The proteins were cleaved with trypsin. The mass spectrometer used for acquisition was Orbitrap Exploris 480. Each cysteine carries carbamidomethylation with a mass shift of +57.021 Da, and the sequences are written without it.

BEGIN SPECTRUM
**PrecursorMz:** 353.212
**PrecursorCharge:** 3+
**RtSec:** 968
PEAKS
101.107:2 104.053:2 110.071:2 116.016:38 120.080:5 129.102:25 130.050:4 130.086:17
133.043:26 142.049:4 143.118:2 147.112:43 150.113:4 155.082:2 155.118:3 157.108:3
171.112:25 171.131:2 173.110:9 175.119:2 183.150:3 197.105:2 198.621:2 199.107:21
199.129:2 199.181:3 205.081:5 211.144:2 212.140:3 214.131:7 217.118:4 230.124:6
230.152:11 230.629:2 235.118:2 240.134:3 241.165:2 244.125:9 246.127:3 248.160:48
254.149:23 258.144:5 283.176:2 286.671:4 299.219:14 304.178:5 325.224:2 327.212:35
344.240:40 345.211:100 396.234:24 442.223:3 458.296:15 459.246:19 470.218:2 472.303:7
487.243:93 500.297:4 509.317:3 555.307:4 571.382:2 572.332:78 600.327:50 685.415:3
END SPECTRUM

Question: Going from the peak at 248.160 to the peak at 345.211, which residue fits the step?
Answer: gap=97.051; residue=proline (P); residue mass=97.053

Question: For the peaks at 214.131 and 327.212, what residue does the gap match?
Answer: Gap of 113.081 observed, consistent with residue mass 113.084 for leucine or isoleucine (L/I).

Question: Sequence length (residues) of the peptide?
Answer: A total of 9 residues.

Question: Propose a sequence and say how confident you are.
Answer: RGLCIIPTK
ID confidence: almost certain
Could also be: none

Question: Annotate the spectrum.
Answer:
ion	m/z
immonium K	101.11
y1-H2O	129.10
y1-NH3	130.09
immonium C(cam)	133.04
int(GL-CO)	143.12
y1	147.11
int(GL)	171.11
y3(2+)	173.11
int(IP-CO)	183.15
b2-NH3	197.11
int(PT)	199.11
int(IP)	211.14
b2	214.13
y2-H2O	230.15
b4-H2O(2+)	235.12
b4(2+)	244.13
y2	248.16
a3	299.22
b3	327.21
y3	345.21
y4	458.30
a4	459.25
b4-NH3	470.22
b4	487.24
y5	571.38
a5	572.33
b5	600.33